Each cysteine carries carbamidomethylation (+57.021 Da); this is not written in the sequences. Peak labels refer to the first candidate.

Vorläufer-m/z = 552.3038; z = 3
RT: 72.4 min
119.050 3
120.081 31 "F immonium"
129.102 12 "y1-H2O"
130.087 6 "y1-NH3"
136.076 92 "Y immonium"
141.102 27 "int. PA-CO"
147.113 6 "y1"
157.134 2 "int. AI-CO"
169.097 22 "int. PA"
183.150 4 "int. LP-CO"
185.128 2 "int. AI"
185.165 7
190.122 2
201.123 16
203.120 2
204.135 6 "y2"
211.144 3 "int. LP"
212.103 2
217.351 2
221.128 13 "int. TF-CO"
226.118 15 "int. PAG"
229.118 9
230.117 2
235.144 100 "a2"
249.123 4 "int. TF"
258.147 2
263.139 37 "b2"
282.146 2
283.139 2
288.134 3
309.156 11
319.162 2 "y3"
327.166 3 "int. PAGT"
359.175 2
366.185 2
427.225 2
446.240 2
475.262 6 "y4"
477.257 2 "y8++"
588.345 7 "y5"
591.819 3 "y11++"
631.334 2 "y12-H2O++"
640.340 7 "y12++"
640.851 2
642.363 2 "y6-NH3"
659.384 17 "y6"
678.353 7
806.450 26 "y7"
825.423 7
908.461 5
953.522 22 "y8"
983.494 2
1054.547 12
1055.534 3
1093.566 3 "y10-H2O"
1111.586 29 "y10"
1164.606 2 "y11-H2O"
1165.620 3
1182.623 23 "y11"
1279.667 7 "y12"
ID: YVLPAGTFFAIRDGK
Conf.: 0.99
Modified residues: none; Chemical formula: C79H119N19O20; Calculated mass: 1653.8879 Da; Bond coverage: 12 of 14

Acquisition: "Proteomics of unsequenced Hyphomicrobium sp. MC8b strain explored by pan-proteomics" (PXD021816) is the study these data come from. The sample was obtained from Hyphomicrobium sp. MC8b. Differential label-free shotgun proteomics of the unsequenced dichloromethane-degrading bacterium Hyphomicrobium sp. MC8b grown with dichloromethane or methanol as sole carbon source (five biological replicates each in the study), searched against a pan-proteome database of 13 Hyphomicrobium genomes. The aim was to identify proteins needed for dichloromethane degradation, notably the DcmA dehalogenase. Sample details: strain: MC8b; material: cells; medium: mineral minimal medium; time: exponential phase; genome: PRJEB40967. Proteolytic enzyme: trypsin. Instrument used: Q Exactive HF.